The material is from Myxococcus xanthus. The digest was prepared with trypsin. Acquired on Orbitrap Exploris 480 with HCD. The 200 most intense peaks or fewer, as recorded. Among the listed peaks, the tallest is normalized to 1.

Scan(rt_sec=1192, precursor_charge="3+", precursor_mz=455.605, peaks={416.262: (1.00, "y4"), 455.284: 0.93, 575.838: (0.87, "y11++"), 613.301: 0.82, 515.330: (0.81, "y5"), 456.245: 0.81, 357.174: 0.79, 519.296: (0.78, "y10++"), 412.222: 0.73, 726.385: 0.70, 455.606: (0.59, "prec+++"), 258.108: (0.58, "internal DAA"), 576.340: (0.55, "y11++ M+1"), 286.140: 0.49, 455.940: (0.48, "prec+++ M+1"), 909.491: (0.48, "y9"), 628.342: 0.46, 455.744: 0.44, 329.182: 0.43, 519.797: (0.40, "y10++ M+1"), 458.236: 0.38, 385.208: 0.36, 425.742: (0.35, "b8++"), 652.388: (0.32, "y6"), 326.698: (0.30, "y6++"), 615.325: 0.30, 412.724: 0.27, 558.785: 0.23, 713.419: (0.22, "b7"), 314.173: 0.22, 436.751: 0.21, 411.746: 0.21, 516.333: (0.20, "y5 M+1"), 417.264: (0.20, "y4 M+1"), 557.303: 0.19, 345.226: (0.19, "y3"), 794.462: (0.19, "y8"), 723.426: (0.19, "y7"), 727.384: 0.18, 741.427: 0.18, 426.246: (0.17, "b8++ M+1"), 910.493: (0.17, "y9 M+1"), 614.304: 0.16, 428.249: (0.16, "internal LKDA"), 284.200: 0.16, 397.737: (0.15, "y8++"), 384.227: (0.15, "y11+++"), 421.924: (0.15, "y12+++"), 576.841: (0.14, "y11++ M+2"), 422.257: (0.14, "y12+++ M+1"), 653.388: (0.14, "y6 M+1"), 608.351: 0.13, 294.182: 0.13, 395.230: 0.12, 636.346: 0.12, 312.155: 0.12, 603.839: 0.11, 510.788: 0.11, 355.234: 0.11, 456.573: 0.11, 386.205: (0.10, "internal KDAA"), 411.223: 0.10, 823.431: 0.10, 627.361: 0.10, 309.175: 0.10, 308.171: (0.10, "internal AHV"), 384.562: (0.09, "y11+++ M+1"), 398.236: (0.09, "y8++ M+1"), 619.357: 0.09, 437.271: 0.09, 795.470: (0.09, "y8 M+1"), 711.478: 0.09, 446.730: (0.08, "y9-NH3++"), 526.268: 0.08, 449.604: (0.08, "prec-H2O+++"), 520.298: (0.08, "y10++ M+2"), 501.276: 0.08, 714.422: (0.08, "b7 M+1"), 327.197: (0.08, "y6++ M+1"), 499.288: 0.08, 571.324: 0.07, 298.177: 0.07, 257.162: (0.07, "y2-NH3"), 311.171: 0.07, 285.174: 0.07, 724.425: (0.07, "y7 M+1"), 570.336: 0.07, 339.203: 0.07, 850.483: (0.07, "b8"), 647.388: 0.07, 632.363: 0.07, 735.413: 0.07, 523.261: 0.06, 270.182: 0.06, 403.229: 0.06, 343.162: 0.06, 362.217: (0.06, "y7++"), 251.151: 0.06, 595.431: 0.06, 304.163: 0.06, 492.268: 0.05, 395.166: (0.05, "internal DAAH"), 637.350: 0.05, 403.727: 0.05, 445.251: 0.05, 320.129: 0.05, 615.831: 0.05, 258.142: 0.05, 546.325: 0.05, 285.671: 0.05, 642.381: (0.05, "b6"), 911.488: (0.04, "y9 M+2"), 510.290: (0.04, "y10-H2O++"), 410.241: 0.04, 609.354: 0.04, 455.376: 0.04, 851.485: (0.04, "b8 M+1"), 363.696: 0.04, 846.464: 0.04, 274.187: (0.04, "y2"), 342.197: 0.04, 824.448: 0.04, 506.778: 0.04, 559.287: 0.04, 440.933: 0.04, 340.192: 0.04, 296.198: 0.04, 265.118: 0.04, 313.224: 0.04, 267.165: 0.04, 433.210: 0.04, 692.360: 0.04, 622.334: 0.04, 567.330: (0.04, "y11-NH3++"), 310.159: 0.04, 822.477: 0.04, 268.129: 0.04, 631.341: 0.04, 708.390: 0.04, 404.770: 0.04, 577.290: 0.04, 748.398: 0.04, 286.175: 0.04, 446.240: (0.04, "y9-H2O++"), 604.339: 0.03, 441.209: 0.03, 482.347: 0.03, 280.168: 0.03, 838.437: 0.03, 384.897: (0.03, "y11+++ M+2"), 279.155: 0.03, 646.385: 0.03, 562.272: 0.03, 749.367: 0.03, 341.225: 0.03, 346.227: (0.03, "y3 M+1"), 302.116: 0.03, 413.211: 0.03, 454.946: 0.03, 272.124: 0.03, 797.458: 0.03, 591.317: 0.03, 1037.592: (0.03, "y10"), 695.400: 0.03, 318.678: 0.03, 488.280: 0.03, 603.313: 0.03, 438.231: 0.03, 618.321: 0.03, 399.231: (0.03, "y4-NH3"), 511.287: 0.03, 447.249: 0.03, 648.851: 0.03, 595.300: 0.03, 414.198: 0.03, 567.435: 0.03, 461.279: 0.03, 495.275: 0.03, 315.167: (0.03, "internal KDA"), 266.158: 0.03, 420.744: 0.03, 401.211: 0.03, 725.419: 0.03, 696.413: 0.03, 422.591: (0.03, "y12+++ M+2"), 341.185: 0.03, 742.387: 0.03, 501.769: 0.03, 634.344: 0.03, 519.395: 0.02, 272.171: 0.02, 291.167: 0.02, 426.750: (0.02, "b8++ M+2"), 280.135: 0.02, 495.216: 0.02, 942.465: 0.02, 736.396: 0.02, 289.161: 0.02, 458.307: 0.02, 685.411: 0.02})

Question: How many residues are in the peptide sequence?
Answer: 13 residues long.

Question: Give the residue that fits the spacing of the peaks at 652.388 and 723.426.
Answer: The gap comes to 71.038. The residue that fits is alanine (A), residue mass 71.037.

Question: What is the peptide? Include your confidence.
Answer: TLLKDAAHVAAVR
Match confidence: 0.99
Runners-up: none
Another precursor seems to contribute: SPISMTFK [z=2] - y2 at 294.182, b3 at 298.177, b4 at 385.208, y3 at 395.230, y4 at 526.268, y5 at 613.301, y6 at 726.385